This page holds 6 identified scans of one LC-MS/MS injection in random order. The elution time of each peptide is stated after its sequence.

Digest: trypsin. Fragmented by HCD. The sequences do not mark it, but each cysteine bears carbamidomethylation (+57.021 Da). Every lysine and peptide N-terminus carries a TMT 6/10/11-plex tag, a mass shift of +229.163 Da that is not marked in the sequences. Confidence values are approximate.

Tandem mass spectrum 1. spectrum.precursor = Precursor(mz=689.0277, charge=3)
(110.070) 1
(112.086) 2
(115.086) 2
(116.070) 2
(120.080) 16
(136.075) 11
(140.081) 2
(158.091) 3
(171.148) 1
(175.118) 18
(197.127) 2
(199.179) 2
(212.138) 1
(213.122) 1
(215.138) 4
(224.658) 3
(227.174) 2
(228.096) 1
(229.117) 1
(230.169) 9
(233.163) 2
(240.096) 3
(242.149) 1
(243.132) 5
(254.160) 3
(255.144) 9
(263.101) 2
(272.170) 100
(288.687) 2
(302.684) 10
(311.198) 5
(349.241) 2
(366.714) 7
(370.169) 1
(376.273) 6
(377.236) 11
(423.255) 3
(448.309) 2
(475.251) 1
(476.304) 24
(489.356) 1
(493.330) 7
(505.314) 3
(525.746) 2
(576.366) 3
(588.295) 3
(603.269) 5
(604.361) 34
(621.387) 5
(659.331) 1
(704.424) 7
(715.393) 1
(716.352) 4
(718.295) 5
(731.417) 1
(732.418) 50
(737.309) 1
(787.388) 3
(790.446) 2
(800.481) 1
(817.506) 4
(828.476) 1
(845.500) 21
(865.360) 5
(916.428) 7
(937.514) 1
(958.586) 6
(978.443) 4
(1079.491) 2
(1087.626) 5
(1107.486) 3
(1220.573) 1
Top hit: FVQQLLELFDSEDPR, probability 99%
Annotation: y(1) +R = 175.118; y(2) +P = 272.170; y(5) +SED = 603.269; y(6) +D = 718.295; y(7) +F = 865.360; y(8) +L = 978.443; y(9) +E = 1107.486; y(10) +L = 1220.573; b(1) +F = 377.236; b(2) +V = 476.304; b(3) +Q = 604.361; b(4) +Q = 732.418; b(5) +L = 845.500; b(6) +L = 958.586; b(7) +E = 1087.626; y(1)-NH3 = 158.091; y(2)-H2O = 254.160; y(2)-NH3 = 255.144; y(3)-NH3 = 370.169; b(4)-NH3 = 715.393; b(5)-NH3 = 828.476; a(1) = 349.241; a(2) = 448.309; a(3) = 576.366; a(4) = 704.424; a(5) = 817.506; LL-CO internal = 199.179; LE-CO internal = 215.138; LL internal = 227.174; QL internal = 242.149; LE internal = 243.132; FD internal = 263.101; imm(R-NH3) = 112.086; imm(F) = 120.080; cleaved tag = 230.169
RT: 38.7 min

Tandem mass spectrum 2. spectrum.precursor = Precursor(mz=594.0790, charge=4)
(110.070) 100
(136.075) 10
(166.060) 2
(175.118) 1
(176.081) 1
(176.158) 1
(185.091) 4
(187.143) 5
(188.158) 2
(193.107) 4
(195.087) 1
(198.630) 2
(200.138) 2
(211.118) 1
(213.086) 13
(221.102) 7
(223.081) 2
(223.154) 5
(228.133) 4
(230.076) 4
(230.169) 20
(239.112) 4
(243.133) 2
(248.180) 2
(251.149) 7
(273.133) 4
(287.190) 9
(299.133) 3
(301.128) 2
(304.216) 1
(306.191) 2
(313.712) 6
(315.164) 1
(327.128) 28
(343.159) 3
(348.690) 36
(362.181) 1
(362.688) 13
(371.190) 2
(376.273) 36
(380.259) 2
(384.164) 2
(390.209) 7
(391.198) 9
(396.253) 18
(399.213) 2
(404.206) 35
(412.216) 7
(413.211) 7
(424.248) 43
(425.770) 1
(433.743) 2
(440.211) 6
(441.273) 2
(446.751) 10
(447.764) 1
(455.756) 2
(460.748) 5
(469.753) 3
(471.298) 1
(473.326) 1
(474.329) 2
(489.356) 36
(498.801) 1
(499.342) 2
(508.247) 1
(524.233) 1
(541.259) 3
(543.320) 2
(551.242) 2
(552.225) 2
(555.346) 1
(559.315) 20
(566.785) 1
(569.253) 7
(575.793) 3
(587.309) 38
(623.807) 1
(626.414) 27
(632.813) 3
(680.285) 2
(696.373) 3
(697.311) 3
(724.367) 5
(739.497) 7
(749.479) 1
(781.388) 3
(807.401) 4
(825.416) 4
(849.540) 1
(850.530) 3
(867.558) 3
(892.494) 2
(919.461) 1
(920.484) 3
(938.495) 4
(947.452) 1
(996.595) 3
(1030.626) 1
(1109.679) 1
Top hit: GHYHTIPDNLEQLHLK, probability 99%
Annotation: y(1) +K = 376.273; y(2) +L = 489.356; y(3) +H = 626.414; y(3)++ = 313.712; y(4) +L = 739.497; y(5) +Q = 867.558; y(6) +E = 996.595; y(6)++ = 498.801; y(7) +L = 1109.679; y(7)++ = 555.346; y(15)+++ = 696.373; b(1) +G = 287.190; b(2) +H = 424.248; b(3) +Y = 587.309; b(4) +H = 724.367; b(4)++ = 362.688; b(5) +T = 825.416; b(5)++ = 413.211; b(6) +I = 938.495; b(6)++ = 469.753; b(8)++ +PD = 575.793; b(9)++ +N = 632.813; y(5)-NH3 = 850.530; y(5)-NH3++ = 425.770; b(5)-H2O = 807.401; b(5)-H2O++ = 404.206; b(6)-H2O = 920.484; b(6)-H2O++ = 460.748; b(8)-H2O++ = 566.785; b(9)-H2O++ = 623.807; a(2) = 396.253; a(3) = 559.315; PD-CO internal = 185.091; NL-CO internal = 200.138; HT-CO internal = 211.118; PD internal = 213.086; HT-H2O internal = 221.102; LH-CO internal = 223.154; NL internal = 228.133; DN internal = 230.076; HT internal = 239.112; LE internal = 243.133; LH internal = 251.149; HY-CO internal = 273.133; HY internal = 301.128; PDN internal = 327.128; DNL internal = 343.159; LEQ internal = 371.190; IPDN internal = 440.211; EQLH internal = 508.247; PDNLE internal = 569.253; PDNLEQ internal = 697.311; imm(H) = 110.070; imm(Y) = 136.075; cleaved tag = 230.169
RT: 16.2 min

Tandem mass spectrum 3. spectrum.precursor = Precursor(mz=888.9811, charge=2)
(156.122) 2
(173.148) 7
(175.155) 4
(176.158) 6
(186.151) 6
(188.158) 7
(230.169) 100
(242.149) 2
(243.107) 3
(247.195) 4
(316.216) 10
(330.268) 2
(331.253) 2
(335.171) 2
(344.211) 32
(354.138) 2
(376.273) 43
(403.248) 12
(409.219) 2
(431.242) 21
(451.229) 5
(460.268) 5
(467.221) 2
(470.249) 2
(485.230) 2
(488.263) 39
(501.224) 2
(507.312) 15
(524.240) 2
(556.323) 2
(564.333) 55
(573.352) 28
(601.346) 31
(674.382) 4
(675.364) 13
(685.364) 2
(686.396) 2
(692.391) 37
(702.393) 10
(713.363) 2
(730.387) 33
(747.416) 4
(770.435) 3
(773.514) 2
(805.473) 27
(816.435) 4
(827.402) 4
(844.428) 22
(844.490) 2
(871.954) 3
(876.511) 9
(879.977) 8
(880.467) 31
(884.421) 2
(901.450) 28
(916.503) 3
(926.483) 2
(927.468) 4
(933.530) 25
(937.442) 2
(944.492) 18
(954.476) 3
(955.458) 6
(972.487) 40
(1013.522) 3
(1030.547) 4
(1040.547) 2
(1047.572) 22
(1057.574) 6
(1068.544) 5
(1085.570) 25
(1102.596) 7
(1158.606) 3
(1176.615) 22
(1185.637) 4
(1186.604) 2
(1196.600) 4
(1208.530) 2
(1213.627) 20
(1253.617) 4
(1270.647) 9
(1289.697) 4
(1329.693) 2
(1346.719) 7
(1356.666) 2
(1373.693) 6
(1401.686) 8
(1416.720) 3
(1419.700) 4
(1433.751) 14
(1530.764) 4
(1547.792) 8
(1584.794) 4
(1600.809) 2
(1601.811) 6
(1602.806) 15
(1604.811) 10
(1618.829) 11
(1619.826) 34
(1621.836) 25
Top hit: NSGIENGALQGMK, probability 99%
Annotation: y(1) +K = 376.273; y(2) +M = 507.312; y(3) +G = 564.333; y(4) +Q = 692.391; y(5) +L = 805.473; y(6) +A = 876.511; y(7) +G = 933.530; y(8) +N = 1047.572; y(9) +E = 1176.615; y(10) +I = 1289.697; y(11) +G = 1346.719; y(12) +S = 1433.751; b(1) +N = 344.211; b(2) +S = 431.242; b(3) +G = 488.263; b(4) +I = 601.346; b(5) +E = 730.387; b(6) +N = 844.428; b(7) +G = 901.450; b(8) +A = 972.487; b(9) +L = 1085.570; b(10) +Q = 1213.627; b(11) +G = 1270.647; b(12) +M = 1401.686; y(4)-H2O = 674.382; y(4)-NH3 = 675.364; y(7)-NH3 = 916.503; y(8)-NH3 = 1030.547; y(9)-H2O = 1158.606; y(11)-NH3 = 1329.693; y(12)-NH3 = 1416.720; b(3)-H2O = 470.249; b(5)-NH3 = 713.363; b(6)-NH3 = 827.402; b(7)-NH3 = 884.421; b(8)-H2O = 954.476; b(8)-NH3 = 955.458; b(9)-NH3 = 1068.544; b(10)-NH3 = 1196.600; b(11)-NH3 = 1253.617; a(1) = 316.216; a(2) = 403.248; a(3) = 460.268; a(4) = 573.352; a(5) = 702.393; a(6) = 816.435; a(8) = 944.492; a(9) = 1057.574; a(10) = 1185.637; a(12) = 1373.693; precursor-H2O++ = 879.977; precursor-NH3++ = 880.467; LQ internal = 242.149; NGA internal = 243.107; cleaved tag = 230.169
RT: 15.7 min

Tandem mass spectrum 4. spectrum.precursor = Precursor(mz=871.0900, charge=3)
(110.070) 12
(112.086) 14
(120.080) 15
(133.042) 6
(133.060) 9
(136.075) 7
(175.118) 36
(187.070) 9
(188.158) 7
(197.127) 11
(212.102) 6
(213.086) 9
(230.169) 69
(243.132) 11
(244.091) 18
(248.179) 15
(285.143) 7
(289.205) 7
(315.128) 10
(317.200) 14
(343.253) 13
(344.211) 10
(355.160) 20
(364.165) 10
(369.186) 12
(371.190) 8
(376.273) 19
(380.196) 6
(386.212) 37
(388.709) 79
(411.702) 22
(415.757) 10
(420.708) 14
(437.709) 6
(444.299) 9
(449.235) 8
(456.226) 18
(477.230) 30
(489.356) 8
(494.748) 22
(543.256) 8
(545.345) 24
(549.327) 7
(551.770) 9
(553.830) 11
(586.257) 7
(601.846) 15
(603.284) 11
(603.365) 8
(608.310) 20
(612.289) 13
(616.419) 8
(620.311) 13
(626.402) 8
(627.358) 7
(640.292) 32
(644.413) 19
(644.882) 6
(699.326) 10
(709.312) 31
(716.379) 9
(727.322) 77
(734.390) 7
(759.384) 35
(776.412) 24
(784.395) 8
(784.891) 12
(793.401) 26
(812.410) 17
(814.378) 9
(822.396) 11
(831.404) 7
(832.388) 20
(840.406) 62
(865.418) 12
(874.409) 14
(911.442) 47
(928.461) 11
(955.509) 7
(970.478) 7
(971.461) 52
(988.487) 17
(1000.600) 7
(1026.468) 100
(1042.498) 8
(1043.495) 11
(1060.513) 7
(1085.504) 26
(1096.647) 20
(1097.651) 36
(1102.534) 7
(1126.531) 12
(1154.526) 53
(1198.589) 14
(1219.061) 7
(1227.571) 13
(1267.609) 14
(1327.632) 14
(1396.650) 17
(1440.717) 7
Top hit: SCYSLADQLELNPDFSRPNR, probability 99%
Annotation: y(1) +R = 175.118; y(3) +PN = 386.212; y(6) +FSR = 776.412; y(6)++ = 388.709; y(8) +PD = 988.487; y(8)++ = 494.748; y(9) +N = 1102.534; y(9)++ = 551.770; y(10)++ +L = 608.310; y(13)++ +QLE = 793.401; b(1) +S = 317.200; b(2) +C = 477.230; b(3) +Y = 640.292; b(4) +S = 727.322; b(5) +L = 840.406; b(6) +A = 911.442; b(7) +D = 1026.468; b(8) +Q = 1154.526; b(9) +L = 1267.609; b(10) +E = 1396.650; y(3)-NH3 = 369.186; y(6)-NH3 = 759.384; y(6)-NH3++ = 380.196; y(7)-NH3 = 874.409; y(7)-NH3++ = 437.709; y(8)-H2O = 970.478; y(8)-NH3 = 971.461; y(9)-NH3 = 1085.504; y(9)-NH3++ = 543.256; y(10)-NH3 = 1198.589; y(11)-NH3 = 1327.632; y(12)-NH3 = 1440.717; y(13)-H2O++ = 784.395; y(13)-NH3++ = 784.891; b(4)-H2O = 709.312; b(5)-H2O = 822.396; a(1) = 289.205; a(2) = 449.235; a(4) = 699.326; a(5) = 812.410; a(8) = 1126.531; precursor-NH3+++ = 865.418; AD internal = 187.070; NP internal = 212.102; PD internal = 213.086; LE internal = 243.132; DQ internal = 244.091; ADQ internal = 315.128; QLE internal = 371.190; PDFSR internal = 603.284; imm(R-NH3) = 112.086; imm(F) = 120.080; imm(C(cam)) = 133.042; imm(Y) = 136.075; cleaved tag = 230.169
RT: 20.1 min

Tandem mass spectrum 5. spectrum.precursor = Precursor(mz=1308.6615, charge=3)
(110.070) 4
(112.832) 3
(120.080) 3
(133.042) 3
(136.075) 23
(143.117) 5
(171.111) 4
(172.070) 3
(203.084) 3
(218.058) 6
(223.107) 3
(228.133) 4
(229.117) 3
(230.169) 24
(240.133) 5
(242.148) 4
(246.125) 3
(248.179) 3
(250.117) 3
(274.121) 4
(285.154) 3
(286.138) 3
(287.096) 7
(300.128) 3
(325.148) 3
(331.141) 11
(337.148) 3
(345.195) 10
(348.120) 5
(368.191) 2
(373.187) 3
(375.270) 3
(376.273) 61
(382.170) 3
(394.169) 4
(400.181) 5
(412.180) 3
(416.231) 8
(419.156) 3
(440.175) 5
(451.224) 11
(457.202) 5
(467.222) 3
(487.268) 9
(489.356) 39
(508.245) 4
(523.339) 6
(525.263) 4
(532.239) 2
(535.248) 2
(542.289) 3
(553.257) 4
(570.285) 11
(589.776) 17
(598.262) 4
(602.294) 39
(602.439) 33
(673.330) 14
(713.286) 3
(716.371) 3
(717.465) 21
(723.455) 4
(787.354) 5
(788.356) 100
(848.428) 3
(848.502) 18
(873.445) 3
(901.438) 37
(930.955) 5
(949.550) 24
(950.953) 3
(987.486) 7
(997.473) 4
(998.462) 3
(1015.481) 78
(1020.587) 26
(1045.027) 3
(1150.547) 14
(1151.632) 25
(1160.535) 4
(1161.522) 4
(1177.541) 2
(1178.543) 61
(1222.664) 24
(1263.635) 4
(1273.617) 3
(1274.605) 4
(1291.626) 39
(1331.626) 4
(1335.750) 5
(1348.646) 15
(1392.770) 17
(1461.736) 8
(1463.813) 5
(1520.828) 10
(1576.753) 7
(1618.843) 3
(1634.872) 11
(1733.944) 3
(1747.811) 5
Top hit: DAADADINYIGLDGNIGCLVNGAGLAMATMDIIK, probability 99%
Annotation: y(1) +K = 376.273; y(2) +I = 489.356; y(3) +I = 602.439; y(4) +D = 717.465; y(5) +M = 848.502; y(6) +T = 949.550; y(7) +A = 1020.587; y(8) +M = 1151.632; y(9) +A = 1222.664; y(10) +L = 1335.750; y(11) +G = 1392.770; y(12) +A = 1463.813; y(13) +G = 1520.828; y(14) +N = 1634.872; y(15) +V = 1733.944; b(1) +D = 345.195; b(2) +A = 416.231; b(3) +A = 487.268; b(4) +D = 602.294; b(5) +A = 673.330; b(6) +D = 788.356; b(7) +I = 901.438; b(8) +N = 1015.481; b(9) +Y = 1178.543; b(10) +I = 1291.626; b(11) +G = 1348.646; b(12) +L = 1461.736; b(13) +D = 1576.753; b(15) +GN = 1747.811; b(8)-H2O = 997.473; b(8)-NH3 = 998.462; b(9)-H2O = 1160.535; b(9)-NH3 = 1161.522; b(10)-H2O = 1273.617; b(10)-NH3 = 1274.605; b(11)-NH3 = 1331.626; a(7) = 873.445; a(8) = 987.486; a(9) = 1150.547; a(10) = 1263.635; IG-CO internal = 143.117; IG internal = 171.111; GN internal = 172.070; AM internal = 203.084; GC internal = 218.058; IN internal = 228.133; DI internal = 229.117; AGL internal = 242.148; CL-CO internal = 246.125; CL internal = 274.121; GNI internal = 285.154; GLD internal = 286.138; DGN internal = 287.096; NGAG internal = 300.128; IGC internal = 331.141; TMD internal = 348.120; CLV internal = 373.187; LDGN internal = 400.181; ATMD internal = 419.156; imm(C(cam)) = 133.042; imm(Y) = 136.075; cleaved tag = 230.169
RT: 37.1 min

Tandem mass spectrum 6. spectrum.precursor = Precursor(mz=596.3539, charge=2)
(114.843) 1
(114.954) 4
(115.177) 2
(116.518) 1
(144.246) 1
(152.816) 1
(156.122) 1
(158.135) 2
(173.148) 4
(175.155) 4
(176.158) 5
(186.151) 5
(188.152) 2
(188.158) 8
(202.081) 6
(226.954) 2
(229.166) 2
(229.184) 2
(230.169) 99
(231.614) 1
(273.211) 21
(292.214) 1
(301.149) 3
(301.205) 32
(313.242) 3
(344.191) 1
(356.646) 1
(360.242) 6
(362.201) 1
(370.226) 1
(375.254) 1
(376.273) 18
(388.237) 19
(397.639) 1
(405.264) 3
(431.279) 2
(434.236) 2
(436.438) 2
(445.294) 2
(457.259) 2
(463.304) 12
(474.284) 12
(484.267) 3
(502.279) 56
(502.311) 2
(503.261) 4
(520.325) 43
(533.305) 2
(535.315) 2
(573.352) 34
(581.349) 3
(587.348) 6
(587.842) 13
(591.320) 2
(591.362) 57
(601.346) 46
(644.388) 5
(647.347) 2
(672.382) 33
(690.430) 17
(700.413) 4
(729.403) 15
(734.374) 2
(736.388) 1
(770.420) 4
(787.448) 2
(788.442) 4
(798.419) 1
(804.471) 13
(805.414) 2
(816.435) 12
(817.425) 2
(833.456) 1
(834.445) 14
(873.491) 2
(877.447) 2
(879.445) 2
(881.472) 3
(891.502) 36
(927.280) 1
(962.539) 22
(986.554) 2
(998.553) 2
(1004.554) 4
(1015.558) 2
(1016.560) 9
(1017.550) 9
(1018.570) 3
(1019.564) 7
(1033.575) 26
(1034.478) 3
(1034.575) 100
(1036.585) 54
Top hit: ASNVAGSK, probability 99%
Annotation: y(1) +K = 376.273; y(2) +S = 463.304; y(3) +G = 520.325; y(4) +A = 591.362; y(5) +V = 690.430; y(6) +N = 804.471; y(7) +S = 891.502; b(1) +A = 301.205; b(2) +S = 388.237; b(3) +N = 502.279; b(4) +V = 601.346; b(5) +A = 672.382; b(6) +G = 729.403; b(7) +S = 816.435; y(2)-H2O = 445.294; y(3)-H2O = 502.311; y(4)-H2O = 573.352; y(6)-NH3 = 787.448; y(7)-H2O = 873.491; b(2)-H2O = 370.226; b(3)-H2O = 484.267; b(7)-H2O = 798.419; a(1) = 273.211; a(2) = 360.242; a(3) = 474.284; a(5) = 644.388; a(7) = 788.442; precursor-H2O++ = 587.348; precursor-NH3++ = 587.842; SN internal = 202.081; SNV internal = 301.149; cleaved tag = 230.169
RT: 9.1 min